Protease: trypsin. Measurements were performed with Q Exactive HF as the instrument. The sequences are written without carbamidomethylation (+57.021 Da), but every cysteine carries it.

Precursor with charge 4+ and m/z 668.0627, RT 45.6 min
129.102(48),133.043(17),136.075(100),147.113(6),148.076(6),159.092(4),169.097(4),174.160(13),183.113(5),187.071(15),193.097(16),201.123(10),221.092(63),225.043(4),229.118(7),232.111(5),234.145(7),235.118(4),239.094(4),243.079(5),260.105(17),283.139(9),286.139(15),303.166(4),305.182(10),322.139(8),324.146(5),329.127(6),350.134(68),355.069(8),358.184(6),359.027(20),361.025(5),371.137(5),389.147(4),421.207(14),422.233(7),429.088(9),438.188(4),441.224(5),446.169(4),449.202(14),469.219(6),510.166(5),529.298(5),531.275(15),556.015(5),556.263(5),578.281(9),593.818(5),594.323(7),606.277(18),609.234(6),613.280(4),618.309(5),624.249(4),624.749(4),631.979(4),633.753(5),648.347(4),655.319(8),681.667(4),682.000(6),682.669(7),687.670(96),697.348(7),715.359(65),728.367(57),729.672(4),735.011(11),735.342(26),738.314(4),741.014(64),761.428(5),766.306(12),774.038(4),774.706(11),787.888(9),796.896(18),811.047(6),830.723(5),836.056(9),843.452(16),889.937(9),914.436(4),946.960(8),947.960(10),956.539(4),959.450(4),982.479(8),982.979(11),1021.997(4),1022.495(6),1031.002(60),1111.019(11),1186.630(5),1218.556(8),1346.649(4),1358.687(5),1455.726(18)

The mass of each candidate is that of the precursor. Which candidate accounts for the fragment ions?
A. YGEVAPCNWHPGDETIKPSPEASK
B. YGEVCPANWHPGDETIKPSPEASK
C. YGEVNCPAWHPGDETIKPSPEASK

B (YGEVCPANWHPGDETIKPSPEASK).

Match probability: 99%
Assigned peaks:
ion	m/z
Imm-Y	136.075
y19^3	687.670
b3	350.134
y7	715.359
y20^3	741.014
b2	221.092
y19^2	1031.002
y14^2	728.367
y1-H2O	129.102
y14	1455.726
y15^2	796.896
int. PANWH	606.277
Imm-C(cam)	133.043
int. VC	260.105
a2	193.097
y8	843.452
int. GE	187.071
y5	531.275
int. GEV	286.139
b4	449.202
a4	421.207
y18^2+i	982.979
y20^2	1111.019
y3	305.182
int. EV-CO	201.123
int. PAN	283.139
y23^3	836.056
y15-H2O^2	787.888
y16^2	889.937
b22^2	1218.556
y18^2	982.479
a3	322.139
y18^3	655.319
y17^2	946.960
y2	234.145
y7-H2O	697.348
y8^2	422.233
int. EV	229.118
y1	147.113
int. CPA	329.127
b5	609.234
y7^2	358.184
int. PANW	469.219
y19-NH3^2	1022.495
int. EVC-H2O	371.137
int. WH	324.146
y6	618.309
y11^2	593.818
int. VC-CO	232.111
y13	1358.687
y11	1186.630
y10^2	529.298
int. NWH	438.188
int. GEVC	446.169
int. HP	235.118
y9	956.539
y21^3	774.038
int. PGDETI	613.280
int. PA	169.097
y19-H2O^2	1021.997
Imm-W	159.092
int. EVC	389.147